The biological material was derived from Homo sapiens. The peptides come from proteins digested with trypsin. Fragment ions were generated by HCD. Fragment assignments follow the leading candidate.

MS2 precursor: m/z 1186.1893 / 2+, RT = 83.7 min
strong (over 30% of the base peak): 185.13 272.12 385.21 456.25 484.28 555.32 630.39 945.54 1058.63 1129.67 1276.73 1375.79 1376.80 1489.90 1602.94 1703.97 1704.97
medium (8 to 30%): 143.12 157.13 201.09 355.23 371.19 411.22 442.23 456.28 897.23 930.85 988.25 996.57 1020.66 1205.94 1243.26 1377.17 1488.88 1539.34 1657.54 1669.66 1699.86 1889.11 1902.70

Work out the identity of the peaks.
1276.73 [y11], 630.39 [y5], 1704.97 [y15 isotope], 1376.80 [y12 isotope], 1703.97 [y15], 1375.79 [y12], 1129.67 [y10], 555.32 [b6], 1602.94 [y14], 945.54 [y8], 272.12 [internal AEA], 385.21 [internal AEAL], 185.13 [b2], 484.28 [b5], 1058.63 [y9], 1489.90 [y13 isotope], 355.23 [b4], 1488.88 [y13], 371.19 [internal AVAE], 157.13 [a2], 201.09 [internal AE], 996.57 [b10], 456.28 [a5]

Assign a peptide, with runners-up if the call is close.
LAVAEALTNLVFALVTDLRDVK [0.99]